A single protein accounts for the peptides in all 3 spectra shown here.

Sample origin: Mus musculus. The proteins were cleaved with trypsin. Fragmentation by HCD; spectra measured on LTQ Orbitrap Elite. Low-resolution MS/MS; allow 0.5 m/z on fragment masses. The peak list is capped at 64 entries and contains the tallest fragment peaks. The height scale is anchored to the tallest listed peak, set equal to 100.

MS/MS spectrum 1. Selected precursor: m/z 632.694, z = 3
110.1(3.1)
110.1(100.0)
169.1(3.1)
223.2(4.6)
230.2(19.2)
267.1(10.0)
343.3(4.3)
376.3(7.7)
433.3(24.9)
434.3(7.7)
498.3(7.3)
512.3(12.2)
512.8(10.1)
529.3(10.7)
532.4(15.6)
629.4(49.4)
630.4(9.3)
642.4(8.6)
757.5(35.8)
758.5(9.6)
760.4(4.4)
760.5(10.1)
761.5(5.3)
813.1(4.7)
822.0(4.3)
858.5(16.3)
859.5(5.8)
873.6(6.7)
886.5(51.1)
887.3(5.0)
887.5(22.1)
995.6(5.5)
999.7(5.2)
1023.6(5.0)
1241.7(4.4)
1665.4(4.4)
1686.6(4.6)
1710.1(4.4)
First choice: [TMT6plex]-IGELDEHLMPVGK[TMT6plex] - near certain, 99%
Interpreted peaks: 110.1 is Imm-H, 267.1 is y3++, 343.3 is b1, 376.3 is y1, 433.3 is y2, 434.3 is y2 iso1, 512.3 is b7++, 529.3 is b3, 532.4 is y3, 629.4 is y4, 630.4 is y4 iso1, 642.4 is b4, 757.5 is b5, 758.5 is b5 iso1, 760.5 is y5, 761.5 is y5 iso1, 858.5 is a6, 873.6 is y6, 886.5 is b6, 887.3 is b6 iso1, 995.6 is a7, 1023.6 is b7

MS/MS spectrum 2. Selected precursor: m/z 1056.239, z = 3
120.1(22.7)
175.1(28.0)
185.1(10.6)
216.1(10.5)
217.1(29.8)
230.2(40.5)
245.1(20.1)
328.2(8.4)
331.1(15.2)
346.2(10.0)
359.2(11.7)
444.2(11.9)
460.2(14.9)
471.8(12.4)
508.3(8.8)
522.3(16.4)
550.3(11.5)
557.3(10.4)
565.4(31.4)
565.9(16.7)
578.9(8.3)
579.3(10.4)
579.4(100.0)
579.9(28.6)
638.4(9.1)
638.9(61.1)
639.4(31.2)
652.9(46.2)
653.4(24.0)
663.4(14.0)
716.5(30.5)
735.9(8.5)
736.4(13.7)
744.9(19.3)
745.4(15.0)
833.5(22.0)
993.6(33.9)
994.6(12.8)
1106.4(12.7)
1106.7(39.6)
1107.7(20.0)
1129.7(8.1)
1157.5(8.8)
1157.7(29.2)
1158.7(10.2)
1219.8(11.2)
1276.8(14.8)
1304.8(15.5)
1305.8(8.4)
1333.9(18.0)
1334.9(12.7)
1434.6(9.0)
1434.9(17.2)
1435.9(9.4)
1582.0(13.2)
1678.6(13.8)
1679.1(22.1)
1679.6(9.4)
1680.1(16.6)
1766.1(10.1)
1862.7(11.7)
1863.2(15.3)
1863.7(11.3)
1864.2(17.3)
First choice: [TMT6plex]-EK[TMT6plex]PETNFPSPFTNILC[Carbamidomethyl]GIIFVER - near certain, 99%
Interpreted peaks: 120.1 is Imm-F, 175.1 is y1, 359.2 is b1, 471.8 is b4++, 522.3 is b5++, 550.3 is y4, 579.4 is b6++, 652.9 is b7++, 663.4 is y5, 716.5 is b2, 744.9 is b9++, 833.5 is y7, 993.6 is y8, 994.6 is y8 iso1, 1106.7 is y9, 1107.7 is y9 iso1, 1129.7 is a6, 1157.7 is b6, 1158.7 is b6 iso1, 1219.8 is y10, 1276.8 is a7, 1304.8 is b7, 1305.8 is b7 iso1, 1333.9 is y11, 1334.9 is y11 iso1, 1434.9 is y12, 1435.9 is y12 iso1, 1582.0 is y13, 1679.1 is y14, 1766.1 is y15

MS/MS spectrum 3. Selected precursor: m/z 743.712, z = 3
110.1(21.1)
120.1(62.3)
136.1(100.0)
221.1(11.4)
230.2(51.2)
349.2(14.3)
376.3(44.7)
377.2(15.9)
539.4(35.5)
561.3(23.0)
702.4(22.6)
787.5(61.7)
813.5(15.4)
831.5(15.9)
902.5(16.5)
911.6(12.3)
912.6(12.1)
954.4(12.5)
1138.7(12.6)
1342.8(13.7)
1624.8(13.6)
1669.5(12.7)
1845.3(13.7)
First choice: [TMT6plex]-FPSPEYETFAEYYK[TMT6plex] - near certain, 99%
Interpreted peaks: 120.1 is Imm-F, 136.1 is Imm-Y, 349.2 is a1, 376.3 is y1, 539.4 is y2, 561.3 is b3, 702.4 is y3, 787.5 is b5, 813.5 is y4-H2O, 831.5 is y4, 902.5 is y5

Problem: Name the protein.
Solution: Endoribonuclease Dicer (Dicer1, Q8R418).